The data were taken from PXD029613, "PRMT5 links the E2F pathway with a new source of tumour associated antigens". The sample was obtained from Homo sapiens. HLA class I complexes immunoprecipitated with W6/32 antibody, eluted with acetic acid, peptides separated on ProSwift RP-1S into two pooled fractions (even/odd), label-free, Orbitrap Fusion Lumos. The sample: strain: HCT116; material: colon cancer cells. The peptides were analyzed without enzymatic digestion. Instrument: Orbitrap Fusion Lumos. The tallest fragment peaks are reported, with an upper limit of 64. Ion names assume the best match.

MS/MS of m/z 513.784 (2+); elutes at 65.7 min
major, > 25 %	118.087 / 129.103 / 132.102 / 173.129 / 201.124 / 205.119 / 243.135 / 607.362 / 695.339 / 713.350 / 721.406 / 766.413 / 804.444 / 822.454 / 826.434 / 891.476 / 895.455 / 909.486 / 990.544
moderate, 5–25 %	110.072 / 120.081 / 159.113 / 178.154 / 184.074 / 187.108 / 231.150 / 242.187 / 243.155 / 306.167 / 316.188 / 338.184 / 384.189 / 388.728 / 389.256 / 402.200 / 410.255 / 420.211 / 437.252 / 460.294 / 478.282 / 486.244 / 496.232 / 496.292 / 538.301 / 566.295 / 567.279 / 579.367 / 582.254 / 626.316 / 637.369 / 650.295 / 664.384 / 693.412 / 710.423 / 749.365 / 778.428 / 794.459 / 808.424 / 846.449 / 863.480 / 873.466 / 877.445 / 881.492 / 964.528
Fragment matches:
118.087: y1 +V
205.119: y2 +S
306.167: y3 +T
420.211: y5 +GG
567.279: y6 +F
242.187: b2 +KL
389.256: b3 +F
460.294: b4 +A
607.362: b5 +F
664.384: b6 +G
721.406: b7 +G
822.454: b8 +T
909.486: b9 +S
187.108: y2-H2O
402.200: y5-H2O
804.444: b8-H2O
891.476: b9-H2O
579.367: a5
693.412: a7
794.459: a8
881.492: a9
120.081: immonium F
Assignment: KLFAFGGTSV
Reliability: 99%
Elemental formula: C49H75N11O13; Monoisotopic mass: 1025.5546 Da; Matched intensity: 44%; Source protein: Ectoderm-neural cortex protein 1 (ENC1, O14682); Location: 445-454; Species: Homo sapiens; Measured neutral mass: 1025.553 Da